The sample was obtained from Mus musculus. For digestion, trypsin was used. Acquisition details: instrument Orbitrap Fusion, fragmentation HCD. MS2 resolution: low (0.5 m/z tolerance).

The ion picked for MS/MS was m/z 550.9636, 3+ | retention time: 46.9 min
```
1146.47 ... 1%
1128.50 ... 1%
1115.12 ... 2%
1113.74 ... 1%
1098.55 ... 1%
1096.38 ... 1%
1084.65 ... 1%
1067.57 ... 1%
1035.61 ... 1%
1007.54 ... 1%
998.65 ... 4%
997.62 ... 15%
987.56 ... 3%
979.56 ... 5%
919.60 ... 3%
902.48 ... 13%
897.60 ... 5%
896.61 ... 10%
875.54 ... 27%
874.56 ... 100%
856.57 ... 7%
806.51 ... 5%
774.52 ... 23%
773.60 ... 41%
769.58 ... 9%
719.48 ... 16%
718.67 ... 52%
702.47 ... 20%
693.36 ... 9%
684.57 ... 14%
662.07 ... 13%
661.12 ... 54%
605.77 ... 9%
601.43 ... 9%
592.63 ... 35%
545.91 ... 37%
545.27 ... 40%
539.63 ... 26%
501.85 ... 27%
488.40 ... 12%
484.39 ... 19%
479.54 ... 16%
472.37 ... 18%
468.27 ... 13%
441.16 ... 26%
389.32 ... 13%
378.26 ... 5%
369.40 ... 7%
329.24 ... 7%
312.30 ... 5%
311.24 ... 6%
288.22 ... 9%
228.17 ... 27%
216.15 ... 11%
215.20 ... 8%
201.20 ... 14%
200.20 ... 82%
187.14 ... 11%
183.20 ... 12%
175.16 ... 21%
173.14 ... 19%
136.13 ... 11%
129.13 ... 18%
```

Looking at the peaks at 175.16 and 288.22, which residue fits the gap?
Taking the difference yields 113.06, in agreement with leucine or isoleucine (L/I), residue mass 113.08.

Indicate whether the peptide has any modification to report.
None to report.

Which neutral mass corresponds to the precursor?
The expression (m/z − 1.00728) × 3 evaluates to 1649.869 Da.

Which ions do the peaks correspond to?
661.12 y(11)++, 718.67 y(12)++, 545.27 prec-H2O+++, 592.63 y(10)++, 441.16 y(11)+++, 175.16 y(1), 484.39 b(8)++, 472.37 y(4), 479.54 y(12)+++, 684.57 y(6), 468.27 b(4), 216.15 b(2), 896.61 y(8), 288.22 y(2), 378.26 b(6)++, 897.60 y(8) iso1

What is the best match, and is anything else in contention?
{"NTDHMRPDIVALLR": "99%"}